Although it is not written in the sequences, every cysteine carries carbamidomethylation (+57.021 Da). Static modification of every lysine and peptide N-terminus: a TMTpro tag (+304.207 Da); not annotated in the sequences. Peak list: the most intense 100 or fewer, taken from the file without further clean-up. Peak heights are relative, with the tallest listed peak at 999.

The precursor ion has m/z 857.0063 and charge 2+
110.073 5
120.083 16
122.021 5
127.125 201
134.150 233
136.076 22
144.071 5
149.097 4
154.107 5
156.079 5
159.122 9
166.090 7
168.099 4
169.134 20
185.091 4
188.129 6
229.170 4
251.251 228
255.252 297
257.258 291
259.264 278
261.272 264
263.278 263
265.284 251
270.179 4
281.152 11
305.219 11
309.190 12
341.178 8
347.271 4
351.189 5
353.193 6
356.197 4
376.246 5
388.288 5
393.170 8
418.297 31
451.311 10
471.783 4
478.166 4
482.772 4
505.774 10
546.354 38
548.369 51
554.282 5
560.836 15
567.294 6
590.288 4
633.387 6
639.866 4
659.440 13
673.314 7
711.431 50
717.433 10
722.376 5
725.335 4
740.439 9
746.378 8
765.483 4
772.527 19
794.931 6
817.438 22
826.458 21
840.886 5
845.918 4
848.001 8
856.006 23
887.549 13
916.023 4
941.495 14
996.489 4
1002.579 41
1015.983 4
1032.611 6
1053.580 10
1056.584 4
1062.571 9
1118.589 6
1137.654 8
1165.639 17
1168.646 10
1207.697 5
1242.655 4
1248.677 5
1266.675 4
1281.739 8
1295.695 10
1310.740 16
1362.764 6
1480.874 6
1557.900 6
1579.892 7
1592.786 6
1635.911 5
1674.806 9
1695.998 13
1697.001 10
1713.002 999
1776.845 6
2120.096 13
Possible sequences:
1. IQLLDDYPK, fairly confident, 90%
Elemental formula: C67[13C]14H131N13[15N]4O22 | Monoisotopic mass: 1712.0006 Da | Precursor error: -1.5 ppm | Matched intensity: 43% | Bonds covered: 8 of 8 | Residues whose order the peaks leave open: none
Marked peaks: y1+ (451.311); y2+ (548.369); y3+ (711.431); y4+ (826.458); y5+ (941.495); y8+ (1295.695); b1+ (418.297); b2+ (546.354); b3+ (659.440); b4+ (772.527); b5+ (887.549); b6+ (1002.579); b7+ (1165.639); p-H2O++ (848.001); p+ (1713.002); imm(Y) (136.076); reporter ion (127.125); reporter ion (134.150)

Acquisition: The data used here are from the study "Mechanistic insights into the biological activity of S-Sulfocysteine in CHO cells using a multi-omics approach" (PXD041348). Sample organism: Cricetulus griseus. Sample details: run type: fraction series; strain: CHO-K1 GS; material: cells; extract: tryptic peptides, high pH reversed-phase fraction; fraction: fraction 3. The peptides come from proteins digested with trypsin. Recorded on timsTOF Pro.